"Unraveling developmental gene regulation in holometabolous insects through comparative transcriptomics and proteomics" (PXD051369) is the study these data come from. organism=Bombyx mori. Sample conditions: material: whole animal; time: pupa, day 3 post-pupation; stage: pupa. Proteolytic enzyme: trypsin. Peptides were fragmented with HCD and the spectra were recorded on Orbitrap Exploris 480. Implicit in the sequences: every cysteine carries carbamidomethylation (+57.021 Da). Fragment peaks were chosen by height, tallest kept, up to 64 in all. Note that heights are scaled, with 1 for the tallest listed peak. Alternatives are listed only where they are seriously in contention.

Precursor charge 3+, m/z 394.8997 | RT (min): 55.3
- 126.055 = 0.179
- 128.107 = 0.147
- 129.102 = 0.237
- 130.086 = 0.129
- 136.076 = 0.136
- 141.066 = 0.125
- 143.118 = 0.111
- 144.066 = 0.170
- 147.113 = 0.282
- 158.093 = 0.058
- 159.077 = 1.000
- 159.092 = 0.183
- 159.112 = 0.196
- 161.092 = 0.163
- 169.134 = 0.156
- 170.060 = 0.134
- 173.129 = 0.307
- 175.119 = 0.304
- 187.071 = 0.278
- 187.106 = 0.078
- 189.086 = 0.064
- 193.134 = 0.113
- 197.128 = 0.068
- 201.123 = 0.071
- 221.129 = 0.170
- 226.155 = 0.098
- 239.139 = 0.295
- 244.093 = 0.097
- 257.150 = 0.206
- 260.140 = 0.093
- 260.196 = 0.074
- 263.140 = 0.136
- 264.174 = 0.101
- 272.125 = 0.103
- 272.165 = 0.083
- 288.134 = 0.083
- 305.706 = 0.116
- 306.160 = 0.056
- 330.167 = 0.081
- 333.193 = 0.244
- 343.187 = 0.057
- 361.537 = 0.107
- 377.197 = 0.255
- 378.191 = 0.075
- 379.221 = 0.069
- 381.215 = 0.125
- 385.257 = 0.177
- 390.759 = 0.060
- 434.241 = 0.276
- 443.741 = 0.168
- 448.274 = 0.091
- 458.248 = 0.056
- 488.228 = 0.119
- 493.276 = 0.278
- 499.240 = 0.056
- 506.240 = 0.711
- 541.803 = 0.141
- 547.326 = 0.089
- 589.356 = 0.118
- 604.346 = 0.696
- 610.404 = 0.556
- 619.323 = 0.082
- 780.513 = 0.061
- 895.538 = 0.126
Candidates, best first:
#1 TSVDGLPKPLR 0.99
PTMs: none
Backbone bonds with an ion: 6 of 10
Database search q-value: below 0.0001
From protein: Nuclear pore membrane glycoprotein 210 (A0A8R2R2V3)
Observed mass: 1181.677 Da
Order not fixed by the main ion series: T1-S2, G5-L6, P7-K8, P9-L10
Ions assigned:
* 610.404 = y5
* 175.119 = y1
* 385.257 = y3
* 161.092 = a2
* 895.538 = y8
* 305.706 = y5^2
* 193.134 = y3^2
* 448.274 = y8^2
* 189.086 = b2
* 780.513 = y7
* 390.759 = y7^2
* 158.093 = y1-NH3